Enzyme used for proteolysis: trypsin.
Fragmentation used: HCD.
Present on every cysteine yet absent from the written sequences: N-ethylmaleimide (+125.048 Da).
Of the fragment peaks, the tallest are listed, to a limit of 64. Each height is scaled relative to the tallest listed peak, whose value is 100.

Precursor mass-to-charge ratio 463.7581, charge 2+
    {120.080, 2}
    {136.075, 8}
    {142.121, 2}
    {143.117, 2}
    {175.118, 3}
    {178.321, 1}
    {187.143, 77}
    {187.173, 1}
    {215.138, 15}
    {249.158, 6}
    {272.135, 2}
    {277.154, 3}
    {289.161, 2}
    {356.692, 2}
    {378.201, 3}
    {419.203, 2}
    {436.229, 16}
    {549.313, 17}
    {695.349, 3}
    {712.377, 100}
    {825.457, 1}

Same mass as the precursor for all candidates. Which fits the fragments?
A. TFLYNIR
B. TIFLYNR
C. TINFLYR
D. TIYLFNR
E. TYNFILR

Candidate D.

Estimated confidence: 0.99
Interpreted peaks: 120.080 -> imm(F), 136.075 -> imm(Y), 175.118 -> y1+, 187.143 -> a2+, 215.138 -> b2+, 249.158 -> internal-IY-CO, 272.135 -> y2-NH3+, 277.154 -> internal-IY, 289.161 -> y2+, 356.692 -> y5++, 378.201 -> b3+, 419.203 -> y3-NH3+, 436.229 -> y3+, 549.313 -> y4+, 695.349 -> y5-NH3+, 712.377 -> y5+, 825.457 -> y6+